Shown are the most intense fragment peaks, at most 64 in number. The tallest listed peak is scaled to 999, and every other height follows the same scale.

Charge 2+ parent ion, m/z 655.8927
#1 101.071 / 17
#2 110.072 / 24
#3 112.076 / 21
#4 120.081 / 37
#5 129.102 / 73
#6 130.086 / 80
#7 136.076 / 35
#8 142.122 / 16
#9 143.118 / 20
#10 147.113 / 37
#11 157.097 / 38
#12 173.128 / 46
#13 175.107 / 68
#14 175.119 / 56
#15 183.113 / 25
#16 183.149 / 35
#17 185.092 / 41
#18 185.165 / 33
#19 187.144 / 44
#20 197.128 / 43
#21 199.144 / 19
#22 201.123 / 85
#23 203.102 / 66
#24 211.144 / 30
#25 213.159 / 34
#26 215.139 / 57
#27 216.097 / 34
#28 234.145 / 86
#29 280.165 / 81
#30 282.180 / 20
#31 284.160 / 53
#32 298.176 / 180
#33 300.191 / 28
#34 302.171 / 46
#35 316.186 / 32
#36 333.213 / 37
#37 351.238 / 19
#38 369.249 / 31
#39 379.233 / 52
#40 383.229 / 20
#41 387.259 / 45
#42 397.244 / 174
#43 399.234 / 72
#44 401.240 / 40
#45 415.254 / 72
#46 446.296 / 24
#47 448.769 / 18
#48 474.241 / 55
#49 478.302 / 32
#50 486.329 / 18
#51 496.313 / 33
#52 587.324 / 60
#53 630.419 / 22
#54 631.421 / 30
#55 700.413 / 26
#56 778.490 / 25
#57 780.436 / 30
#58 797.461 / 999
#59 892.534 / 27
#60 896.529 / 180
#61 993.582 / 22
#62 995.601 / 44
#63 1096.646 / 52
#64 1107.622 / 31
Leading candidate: LTTVVPIIGGGQR - 0.99
Molecular formula: C58H103N17O17
Mass error: -0.7 ppm
Share of listed intensity explained: 74%
Cleavages seen: 8 of 12
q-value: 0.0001
Observed mass: 1309.771 Da
Peak annotations: {"y1 +R": 175.119, "y5": 474.241, "y6 +I": 587.324, "y7 +I": 700.413, "y8 +P": 797.461, "y8++": 399.234, "y9 +V": 896.529, "y9++": 448.769, "y10 +V": 995.601, "y11 +T": 1096.646, "b2 +LT": 215.139, "b3 +T": 316.186, "b4 +V": 415.254, "y8-NH3": 780.436, "b2-H2O": 197.128, "b3-H2O": 298.176, "b4-H2O": 397.244, "b5-H2O": 496.313, "a2": 187.144, "a4": 387.259, "int. TV-CO": 173.128, "int. TT-CO": 175.107, "int. TV-H2O": 183.113, "int. PI-CO": 183.149, "int. TT-H2O": 185.092, "int. VV": 199.144, "int. TV": 201.123, "int. TT": 203.102, "int. PI": 211.144, "int. TVV-H2O": 282.180, "int. TTV-H2O": 284.160, "int. TVV": 300.191, "int. TTV": 302.171, "int. TTVV": 401.240, "Q immonium": 101.071}

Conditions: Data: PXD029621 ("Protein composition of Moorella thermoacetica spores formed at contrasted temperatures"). Species of origin: Moorella thermoacetica ATCC 39073. The sample: strain: ATCC 39073; material: spores; treatment: sporulation at 55 °C; medium: meat liver agar; extract: total spore protein extract. For digestion, trypsin was used. Tandem mass spectra were obtained on Exactive Plus by means of HCD fragmentation.